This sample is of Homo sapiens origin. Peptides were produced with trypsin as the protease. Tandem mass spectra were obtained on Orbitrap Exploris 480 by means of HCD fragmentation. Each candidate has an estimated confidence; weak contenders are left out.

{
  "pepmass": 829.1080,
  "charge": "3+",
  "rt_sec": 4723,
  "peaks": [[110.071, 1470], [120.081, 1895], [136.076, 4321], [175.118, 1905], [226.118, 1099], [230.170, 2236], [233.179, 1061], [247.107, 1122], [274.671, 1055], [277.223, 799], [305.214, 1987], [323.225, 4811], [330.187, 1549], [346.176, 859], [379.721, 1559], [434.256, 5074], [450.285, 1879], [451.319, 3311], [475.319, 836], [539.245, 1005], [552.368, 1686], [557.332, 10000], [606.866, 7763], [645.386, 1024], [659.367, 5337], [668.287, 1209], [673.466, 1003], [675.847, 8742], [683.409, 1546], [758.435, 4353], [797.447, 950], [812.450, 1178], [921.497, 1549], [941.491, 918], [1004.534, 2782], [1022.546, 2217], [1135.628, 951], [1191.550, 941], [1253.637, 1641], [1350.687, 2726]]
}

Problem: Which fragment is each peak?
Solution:
- 675.847: y(9)++
- 659.367: b(3)+
- 434.256: b(1)+
- 758.435: b(4)+
- 136.076: Y immonium
- 451.319: y(1)+
- 1004.534: b(6)-H2O+
- 1350.687: y(9)+
- 1022.546: b(6)+
- 305.214: intact tag
- 552.368: y(2)+
- 1253.637: y(8)+
- 921.497: b(5)+
- 683.409: y(3)+
- 668.287: int PPSQEE
- 812.450: y(4)+
- 226.118: int PQ
- 539.245: int PPSQE
- 1135.628: b(7)+
- 941.491: y(5)+

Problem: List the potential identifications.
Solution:
* (+304.21)-EPQVYTLPPSQEEMTK(+304.21): 99%

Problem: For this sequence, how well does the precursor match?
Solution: The deviation from the calculated m/z of 829.1095 is -1.8 ppm.

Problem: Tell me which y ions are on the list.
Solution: y1, y2, y3, y4, y5, y8 and y9.

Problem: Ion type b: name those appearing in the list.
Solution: b1, b3, b4, b5, b6 and b7.

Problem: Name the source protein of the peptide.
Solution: Immunoglobulin heavy constant gamma 4 (IGHG4, P01861), residues 225 to 240.